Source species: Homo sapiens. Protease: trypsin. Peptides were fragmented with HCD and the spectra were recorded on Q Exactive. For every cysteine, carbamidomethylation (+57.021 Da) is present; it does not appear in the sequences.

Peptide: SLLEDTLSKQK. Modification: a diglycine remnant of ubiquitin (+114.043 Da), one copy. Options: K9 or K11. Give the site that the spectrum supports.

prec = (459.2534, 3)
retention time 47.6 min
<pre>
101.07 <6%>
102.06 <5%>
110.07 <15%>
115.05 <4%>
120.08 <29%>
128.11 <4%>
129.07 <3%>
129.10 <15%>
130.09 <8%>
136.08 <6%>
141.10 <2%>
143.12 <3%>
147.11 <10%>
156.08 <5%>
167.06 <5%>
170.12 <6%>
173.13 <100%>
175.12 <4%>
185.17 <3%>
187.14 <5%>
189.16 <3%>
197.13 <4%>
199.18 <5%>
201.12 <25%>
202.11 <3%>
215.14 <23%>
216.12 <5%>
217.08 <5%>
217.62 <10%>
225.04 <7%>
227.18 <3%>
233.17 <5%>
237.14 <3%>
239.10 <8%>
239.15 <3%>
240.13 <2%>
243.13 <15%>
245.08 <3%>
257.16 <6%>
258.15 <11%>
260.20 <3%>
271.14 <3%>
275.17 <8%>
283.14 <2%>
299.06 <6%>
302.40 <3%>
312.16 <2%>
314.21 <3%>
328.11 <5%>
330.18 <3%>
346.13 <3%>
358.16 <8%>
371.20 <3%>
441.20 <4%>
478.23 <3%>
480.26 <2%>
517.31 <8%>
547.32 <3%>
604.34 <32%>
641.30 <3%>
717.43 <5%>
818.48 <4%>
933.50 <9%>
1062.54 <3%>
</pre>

K9 is the site: SLLEDTLSK[GG]QK. The observation of y1 at 147.11 and y2 at 275.17 is consistent with K9 and inconsistent with K11.

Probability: 99%
Peaks accounted for:
101.07 imm. Q
102.06 imm. E
129.10 y1-H2O
130.09 y1-NH3
147.11 y1
173.13 a2
187.14 int. TL-CO
197.13 int. TL-H2O
199.18 int. LL-CO
201.12 b2
215.14 int. TL
217.08 int. DT
227.18 int. LL
243.13 int. LE
245.08 int. ED
257.16 y2-H2O
258.15 y2-NH3
275.17 y2
314.21 b3
328.11 int. EDT-H2O
330.18 int. SK[GG]
346.13 int. EDT
358.16 int. LED
371.20 int. K[GG]Q
517.31 y3
604.34 y4
717.43 y5
818.48 y6
933.50 y7
1062.54 y8